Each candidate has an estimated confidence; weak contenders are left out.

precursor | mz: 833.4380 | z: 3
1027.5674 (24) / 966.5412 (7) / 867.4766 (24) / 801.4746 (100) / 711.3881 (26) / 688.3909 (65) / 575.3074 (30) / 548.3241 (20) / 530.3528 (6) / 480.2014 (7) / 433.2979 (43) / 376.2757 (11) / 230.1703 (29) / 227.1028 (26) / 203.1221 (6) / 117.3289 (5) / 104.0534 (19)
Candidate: (+229.16)-DMVILPEMVGSMVGVYN(+0.98)GK(+229.16)
Est. probability: 99%
Monoisotopic mass: 2497.3036 Da | Mass error: -4.6 ppm | Intensity explained: 94% | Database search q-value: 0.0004 | Species: Danio rerio | Neutral mass: 2497.292 Da | Order not fixed by the main ion series: D1-V3, P6-E7, M8-M12, G14-V15
Ions assigned:
376.2757 → y(1)
433.2979 → y(2)
548.3241 → y(3)
711.3881 → y(4)
867.4766 → y(6)
966.5412 → y(7)
575.3074 → b(3)
688.3909 → b(4)
801.4746 → b(5)
1027.5674 → b(7)
227.1028 → internal-PE
104.0534 → immonium M
230.1703 → intact tag

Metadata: The specimen is from Danio rerio. Tissue homogenized in urea/thiourea/CHAPS/TEAB; TCEP reduction, iodoacetamide alkylation, overnight trypsin digestion; TMT-6plex labelling and pooling; nanoLC gradient 5–95% acetonitrile, data-dependent acquisition on Q Exactive. Proteolytic enzyme: trypsin. The peptides were measured on Q Exactive.